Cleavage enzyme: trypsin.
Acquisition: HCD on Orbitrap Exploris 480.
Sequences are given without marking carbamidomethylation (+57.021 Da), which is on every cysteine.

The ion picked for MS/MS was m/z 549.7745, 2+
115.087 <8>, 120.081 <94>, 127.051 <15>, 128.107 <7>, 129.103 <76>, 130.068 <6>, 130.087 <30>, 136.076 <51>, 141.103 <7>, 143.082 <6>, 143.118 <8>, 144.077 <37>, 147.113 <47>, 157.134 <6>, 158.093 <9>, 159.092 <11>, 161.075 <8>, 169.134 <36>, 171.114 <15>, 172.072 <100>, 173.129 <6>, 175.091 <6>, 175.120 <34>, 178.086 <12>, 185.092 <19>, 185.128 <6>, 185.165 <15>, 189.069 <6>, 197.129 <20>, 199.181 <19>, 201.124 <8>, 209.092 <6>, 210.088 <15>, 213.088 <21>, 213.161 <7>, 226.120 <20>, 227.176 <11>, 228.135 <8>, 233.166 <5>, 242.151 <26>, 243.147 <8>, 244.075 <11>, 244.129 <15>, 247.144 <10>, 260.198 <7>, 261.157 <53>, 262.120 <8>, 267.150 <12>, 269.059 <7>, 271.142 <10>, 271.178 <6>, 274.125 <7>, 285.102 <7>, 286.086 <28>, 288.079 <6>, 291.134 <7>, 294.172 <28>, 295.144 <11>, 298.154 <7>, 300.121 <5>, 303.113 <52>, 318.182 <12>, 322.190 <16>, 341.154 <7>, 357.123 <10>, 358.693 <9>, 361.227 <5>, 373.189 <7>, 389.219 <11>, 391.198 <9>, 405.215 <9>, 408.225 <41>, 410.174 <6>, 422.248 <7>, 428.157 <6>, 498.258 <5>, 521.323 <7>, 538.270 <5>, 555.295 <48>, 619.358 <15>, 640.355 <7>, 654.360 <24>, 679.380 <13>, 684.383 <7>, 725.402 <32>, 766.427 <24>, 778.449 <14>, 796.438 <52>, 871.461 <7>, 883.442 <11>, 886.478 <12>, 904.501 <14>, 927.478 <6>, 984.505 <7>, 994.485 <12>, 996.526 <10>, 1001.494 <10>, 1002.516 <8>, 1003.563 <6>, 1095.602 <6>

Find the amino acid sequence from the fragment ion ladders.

Since the precursor at m/z 549.7745 has charge 2+, its neutral mass is 1097.534 Da.

From the C-terminus, the y series, with water plus one proton (19.018) as its origin:
y1 147.113: +128.095 = K
y2 261.157: +114.044 = N
y3 408.225: +147.068 = F
y4 555.295: +147.070 = F
y5 654.360: +99.065 = V
y6 725.402: +71.042 = A
y7 796.438: +71.036 = A
y8 927.478: +131.040 = M
y9 984.505: +57.027 = G
Beyond the last y ion, up to the whole peptide (MH+): 114.04 = N

Stepping through the b ions from the N-terminus, beginning from a proton (1.007):
b2 172.072: +171.065 = a gap, perhaps G + N
b3 303.113: +131.041 = M

The spectrum matches NGMAAVFFNK, whose calculated mass is 1097.533 Da.

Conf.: very strong
Peak assignments: 115.087 [internal AA-CO], 120.081 [imm(F)], 129.103 [y1-H2O], 130.087 [y1-NH3], 143.082 [internal AA], 143.118 [internal AV-CO], 144.077 [a2], 147.113 [y1], 161.075 [internal GM-CO], 171.114 [internal AV], 172.072 [b2], 189.069 [internal GM], 242.151 [internal AAV], 243.147 [y2-H2O], 244.129 [y2-NH3], 247.144 [internal VF], 261.157 [y2], 262.120 [internal FN], 267.150 [internal FF-CO], 274.125 [internal MAA], 285.102 [b3-H2O], 286.086 [b3-NH3], 295.144 [internal FF], 303.113 [b3], 318.182 [internal AVF], 357.123 [b4-NH3], 373.189 [internal MAAV], 389.219 [internal AAVF], 391.198 [y3-NH3], 408.225 [y3], 428.157 [b5-NH3], 538.270 [y4-NH3], 555.295 [y4], 654.360 [y5], 725.402 [y6], 796.438 [y7], 927.478 [y8], 984.505 [y9]